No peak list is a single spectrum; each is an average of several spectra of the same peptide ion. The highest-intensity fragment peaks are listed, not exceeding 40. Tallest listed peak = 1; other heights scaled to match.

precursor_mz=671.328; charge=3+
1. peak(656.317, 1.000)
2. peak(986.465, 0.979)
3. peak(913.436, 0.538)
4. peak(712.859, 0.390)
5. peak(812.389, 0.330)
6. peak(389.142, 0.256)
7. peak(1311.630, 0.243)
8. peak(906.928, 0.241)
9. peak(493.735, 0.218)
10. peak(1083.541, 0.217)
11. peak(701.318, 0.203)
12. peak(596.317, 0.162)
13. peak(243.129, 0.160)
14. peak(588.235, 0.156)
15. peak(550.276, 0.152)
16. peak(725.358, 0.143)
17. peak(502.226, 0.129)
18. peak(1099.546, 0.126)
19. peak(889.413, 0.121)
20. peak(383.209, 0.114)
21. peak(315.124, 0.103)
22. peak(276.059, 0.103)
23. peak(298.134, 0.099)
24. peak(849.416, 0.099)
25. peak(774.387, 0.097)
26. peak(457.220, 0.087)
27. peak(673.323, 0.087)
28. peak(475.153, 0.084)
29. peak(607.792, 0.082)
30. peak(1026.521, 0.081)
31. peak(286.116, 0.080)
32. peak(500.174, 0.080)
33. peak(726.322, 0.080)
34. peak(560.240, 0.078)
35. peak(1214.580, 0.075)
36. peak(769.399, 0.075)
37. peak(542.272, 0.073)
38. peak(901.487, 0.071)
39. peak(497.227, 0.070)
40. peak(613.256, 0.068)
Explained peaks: y3 +AHR = 383.21; y5 +NV = 596.32; y6 +E = 725.36; y7 +S = 812.39; y8 +T = 913.44; y8^2 = 457.22; y9 +I = 1026.52; y10 +G = 1083.54; y10^2 = 542.27; y11 +M = 1214.58; y11^2 = 607.79; y12 +P = 1311.63; y12^2 = 656.32; y13^2 +L = 712.86; y14^2 +L = 769.40; y15^2 +C[Carbamidomethyl] = 849.42; y16^2 +D = 906.93; b3 +AQD = 315.12; b4 +C[Carbamidomethyl] = 475.15; b5 +L = 588.24; b6 +L = 701.32; a5 = 560.24; a6 = 673.32; int(DC[Carbamidomethyl]) = 276.06; int(PMG) = 286.12; int(DC[Carbamidomethyl]L) = 389.14; int(DC[Carbamidomethyl]LL) = 502.23
Assignment: AQDC[Carbamidomethyl]LLPMGITSENVAHR (99%)
PTMs: carbamidomethylation on C4 | Molecular formula: C83H138N26O28S2 | Matched intensity: 69% | Bonds covered: 13 of 17

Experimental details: Sample: Zea mays. Fragmentation was done with CID.